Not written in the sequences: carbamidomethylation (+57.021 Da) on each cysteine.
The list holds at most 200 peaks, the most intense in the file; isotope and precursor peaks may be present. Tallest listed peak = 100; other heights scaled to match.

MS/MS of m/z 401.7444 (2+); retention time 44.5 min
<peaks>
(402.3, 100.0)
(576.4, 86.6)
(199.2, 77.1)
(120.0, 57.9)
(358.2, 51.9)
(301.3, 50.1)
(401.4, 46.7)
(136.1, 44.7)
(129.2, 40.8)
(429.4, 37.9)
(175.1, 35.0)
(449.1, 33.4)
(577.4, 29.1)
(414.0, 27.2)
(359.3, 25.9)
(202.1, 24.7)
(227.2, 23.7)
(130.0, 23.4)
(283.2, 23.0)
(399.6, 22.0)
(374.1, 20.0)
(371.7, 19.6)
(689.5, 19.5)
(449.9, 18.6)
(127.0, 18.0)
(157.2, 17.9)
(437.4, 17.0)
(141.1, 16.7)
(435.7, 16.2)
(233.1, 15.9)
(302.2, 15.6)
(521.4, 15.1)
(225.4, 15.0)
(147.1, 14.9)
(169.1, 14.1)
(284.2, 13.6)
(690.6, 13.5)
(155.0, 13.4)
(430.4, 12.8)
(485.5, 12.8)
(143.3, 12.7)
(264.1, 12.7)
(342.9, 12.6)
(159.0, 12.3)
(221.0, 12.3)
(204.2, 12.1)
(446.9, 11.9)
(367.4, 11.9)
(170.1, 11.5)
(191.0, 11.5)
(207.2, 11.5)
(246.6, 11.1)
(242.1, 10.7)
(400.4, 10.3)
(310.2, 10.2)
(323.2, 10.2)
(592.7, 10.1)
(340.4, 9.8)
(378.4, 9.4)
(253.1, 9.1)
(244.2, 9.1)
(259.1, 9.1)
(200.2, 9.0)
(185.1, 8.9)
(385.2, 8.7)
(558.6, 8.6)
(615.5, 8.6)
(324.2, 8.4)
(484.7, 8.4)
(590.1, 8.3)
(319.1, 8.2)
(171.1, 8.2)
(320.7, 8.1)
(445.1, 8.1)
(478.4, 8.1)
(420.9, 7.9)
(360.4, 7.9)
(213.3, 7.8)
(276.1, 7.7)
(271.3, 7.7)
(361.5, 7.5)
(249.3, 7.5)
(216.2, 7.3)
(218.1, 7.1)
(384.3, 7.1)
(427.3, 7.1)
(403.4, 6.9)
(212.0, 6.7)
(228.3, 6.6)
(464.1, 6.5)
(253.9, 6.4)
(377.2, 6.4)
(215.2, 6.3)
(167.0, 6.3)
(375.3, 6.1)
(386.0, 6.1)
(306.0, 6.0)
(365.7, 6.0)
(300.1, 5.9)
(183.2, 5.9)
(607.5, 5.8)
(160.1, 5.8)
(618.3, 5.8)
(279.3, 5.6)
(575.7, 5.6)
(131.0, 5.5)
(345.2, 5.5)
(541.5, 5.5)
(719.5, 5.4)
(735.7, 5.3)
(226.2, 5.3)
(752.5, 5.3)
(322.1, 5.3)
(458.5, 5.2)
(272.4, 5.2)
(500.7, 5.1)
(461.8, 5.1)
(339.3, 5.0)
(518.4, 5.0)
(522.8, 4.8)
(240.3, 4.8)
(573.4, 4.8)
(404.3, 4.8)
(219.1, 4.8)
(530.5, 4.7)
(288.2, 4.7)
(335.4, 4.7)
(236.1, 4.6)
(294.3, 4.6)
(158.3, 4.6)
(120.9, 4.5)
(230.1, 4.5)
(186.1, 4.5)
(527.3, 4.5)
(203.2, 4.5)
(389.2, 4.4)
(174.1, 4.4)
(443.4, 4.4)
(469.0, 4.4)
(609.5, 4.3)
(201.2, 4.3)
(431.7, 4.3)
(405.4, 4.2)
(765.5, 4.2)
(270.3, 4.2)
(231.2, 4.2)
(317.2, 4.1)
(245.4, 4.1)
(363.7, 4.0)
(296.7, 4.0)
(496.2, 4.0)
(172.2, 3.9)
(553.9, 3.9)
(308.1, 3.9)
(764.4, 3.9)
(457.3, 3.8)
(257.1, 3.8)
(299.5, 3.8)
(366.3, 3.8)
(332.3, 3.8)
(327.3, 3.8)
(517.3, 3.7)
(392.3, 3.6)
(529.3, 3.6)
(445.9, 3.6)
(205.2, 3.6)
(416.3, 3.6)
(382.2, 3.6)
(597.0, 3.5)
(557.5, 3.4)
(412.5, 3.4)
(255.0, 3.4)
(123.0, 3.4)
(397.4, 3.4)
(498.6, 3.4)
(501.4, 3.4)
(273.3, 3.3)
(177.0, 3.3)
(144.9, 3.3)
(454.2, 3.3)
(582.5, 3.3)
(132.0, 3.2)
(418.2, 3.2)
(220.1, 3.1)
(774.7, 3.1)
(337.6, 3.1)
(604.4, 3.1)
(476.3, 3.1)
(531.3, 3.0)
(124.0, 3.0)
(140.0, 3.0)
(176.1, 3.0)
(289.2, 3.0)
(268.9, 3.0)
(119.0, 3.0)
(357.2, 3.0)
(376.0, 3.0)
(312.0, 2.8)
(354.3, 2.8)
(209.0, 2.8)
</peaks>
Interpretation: ILFAGPGK
How sure: near certain
PTMs: none
Elemental formula: C39H63N9O9
Calculated monoisotopic mass: 801.4749 Da
Precursor error: -0.8 ppm
Intensity explained: 25%
Cleavages seen: 7 of 7
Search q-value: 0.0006
Neutral mass: 801.474 Da
Order not shown by the fragments: none
Peaks accounted for:
| m/z | ion |
|---|---|
| 576.4 | y6+ |
| 199.2 | a2+ |
| 120.0 | imm(F) |
| 358.2 | y4+ |
| 301.3 | y3+ |
| 129.2 | y1-H2O+ |
| 429.4 | y5+ |
| 577.4 | y6+ M+1 |
| 227.2 | b2+ |
| 283.2 | y3-H2O+ |
| 689.5 | y7+ |
| 147.1 | y1+ |
| 430.4 | y5+ M+1 |
| 204.2 | y2+ |

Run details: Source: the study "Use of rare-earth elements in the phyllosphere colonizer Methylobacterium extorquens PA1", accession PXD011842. Sample: Methylorubrum extorquens PA1. Conditions of this sample: strain: PA1; material: bacterial cells. The protein sample was treated with trypsin for digestion. Mass spectrometer Orbitrap Fusion, fragmentation HCD. Low-resolution MS/MS; allow 0.5 m/z on fragment masses.